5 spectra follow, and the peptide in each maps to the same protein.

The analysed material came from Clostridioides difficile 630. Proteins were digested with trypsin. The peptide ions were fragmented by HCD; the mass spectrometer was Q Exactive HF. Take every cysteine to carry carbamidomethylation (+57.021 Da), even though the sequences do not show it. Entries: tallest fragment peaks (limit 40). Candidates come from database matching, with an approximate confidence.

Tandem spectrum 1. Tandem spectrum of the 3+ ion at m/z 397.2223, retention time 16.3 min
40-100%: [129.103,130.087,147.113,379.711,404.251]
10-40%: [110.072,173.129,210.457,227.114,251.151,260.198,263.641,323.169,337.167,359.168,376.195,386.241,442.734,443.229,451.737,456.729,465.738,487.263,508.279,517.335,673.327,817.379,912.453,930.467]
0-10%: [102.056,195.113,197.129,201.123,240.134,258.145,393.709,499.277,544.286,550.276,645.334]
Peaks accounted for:
147.113: y1 +K
260.198: y2 +I
404.251: y4 +GS
517.335: y5 +I
359.168: b3 +SRD
487.263: b4 +K
544.286: b5 +G
673.327: b6 +E
337.167: b6 2+
393.709: b7 2+ +I
930.467: b9 +GS
465.738: b9 2+
129.103: y1-H2O
130.087: y1-NH3
386.241: y4-H2O
227.114: b2-NH3
263.641: b5-H2O 2+
912.453: b9-H2O
456.729: b9-H2O 2+
645.334: a6
173.129: internal SI-CO
201.123: internal SI
240.134: internal IGS-H2O
258.145: internal IGS
102.056: Imm-E
Assignment: SRDKGEIGSIK
Est. probability: 0.99

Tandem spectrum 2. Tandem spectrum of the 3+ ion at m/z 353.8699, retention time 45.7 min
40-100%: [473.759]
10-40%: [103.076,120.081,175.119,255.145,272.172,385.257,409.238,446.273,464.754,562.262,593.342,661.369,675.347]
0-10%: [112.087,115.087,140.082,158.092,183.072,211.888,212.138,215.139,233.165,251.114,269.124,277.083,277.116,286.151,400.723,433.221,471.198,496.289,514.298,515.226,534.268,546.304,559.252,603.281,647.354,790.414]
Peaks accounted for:
175.119: y1 +R
272.172: y2 +P
385.257: y3 +L
514.298: y4 +E
661.369: y5 +F
409.238: y6 2+ +R
473.759: y7 2+ +E
546.304: b4
675.347: b5 +E
158.092: y1-NH3
255.145: y2-NH3
496.289: y4-H2O
400.723: y6-NH3 2+
464.754: y7-H2O 2+
215.139: a2
647.354: a5
277.116: internal FE
286.151: internal ER
433.221: internal ERF
562.262: internal ERFE
112.087: Imm-R-NH3
120.081: Imm-F
Assignment: IERFELPR
Est. probability: 0.99

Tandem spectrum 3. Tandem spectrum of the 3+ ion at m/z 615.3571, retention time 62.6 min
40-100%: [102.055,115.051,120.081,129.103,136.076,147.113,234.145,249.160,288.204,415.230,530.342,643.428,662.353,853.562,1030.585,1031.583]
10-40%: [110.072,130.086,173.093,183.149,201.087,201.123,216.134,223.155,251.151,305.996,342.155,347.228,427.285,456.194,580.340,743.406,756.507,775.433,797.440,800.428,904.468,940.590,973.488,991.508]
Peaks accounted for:
147.113: y1 +K
530.342: y4 +LNR
643.428: y5 +I
756.507: y6 +I
853.562: y7 +P
427.285: y7 2+
940.590: y8 +S
662.353: b6
775.433: b7 +I
904.468: b8 +E
991.508: b9 +S
129.103: y1-H2O
130.086: y1-NH3
120.081: b3-H2O 2+
973.488: b9-H2O
102.055: Imm-E
136.076: Imm-Y
Assignment: KAGYIEIESPIILNRK
Est. probability: 0.99

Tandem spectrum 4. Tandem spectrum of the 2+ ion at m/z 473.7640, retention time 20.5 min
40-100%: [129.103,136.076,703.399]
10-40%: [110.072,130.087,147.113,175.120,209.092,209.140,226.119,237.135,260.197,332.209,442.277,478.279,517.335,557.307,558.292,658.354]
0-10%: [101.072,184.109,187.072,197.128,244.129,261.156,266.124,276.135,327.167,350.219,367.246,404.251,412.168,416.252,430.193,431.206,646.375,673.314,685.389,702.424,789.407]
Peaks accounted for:
147.113: y1 +K
260.197: y2 +I
404.251: y4 +GS
517.335: y5 +I
646.375: y6 +E
703.399: y7 +G
416.252: y8 2+ +K
244.129: b2 +DK
430.193: b4 +GE
129.103: y1-H2O
130.087: y1-NH3
685.389: y7-H2O
226.119: b2-H2O
Assignment: DKGEIGSIK
Est. probability: 0.99

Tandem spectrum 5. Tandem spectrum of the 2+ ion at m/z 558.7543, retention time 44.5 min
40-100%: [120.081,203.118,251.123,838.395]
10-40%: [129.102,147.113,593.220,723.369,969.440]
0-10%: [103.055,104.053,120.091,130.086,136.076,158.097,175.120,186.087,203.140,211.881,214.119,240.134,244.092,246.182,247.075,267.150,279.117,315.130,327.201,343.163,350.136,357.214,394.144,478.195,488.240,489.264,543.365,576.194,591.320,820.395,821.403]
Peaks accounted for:
147.113: y1 +K
246.182: y2 +V
489.264: y4 +NE
723.369: y6 +YA
838.395: y7 +D
969.440: y8 +M
279.117: b2 +FM
394.144: b3 +D
129.102: y1-H2O
130.086: y1-NH3
357.214: y3-H2O
251.123: a2
186.087: internal AN
244.092: internal NE
247.075: internal MD
315.130: internal ANE
343.163: internal NEV
350.136: internal DYA
478.195: internal YANE
104.053: Imm-M
120.081: Imm-F
136.076: Imm-Y
Assignment: FMDYANEVK
Est. probability: 0.99

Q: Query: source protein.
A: Threonine--tRNA ligase (thrS, Q189B8).

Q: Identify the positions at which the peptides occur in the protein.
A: IERFELPR (134-141), KAGYIEIESPIILNRK (286-301), FMDYANEVK (549-557), SRDKGEIGSIK (608-618), DKGEIGSIK (610-618).

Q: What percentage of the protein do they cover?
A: The covered part amounts to 44 of 639 residues (7%).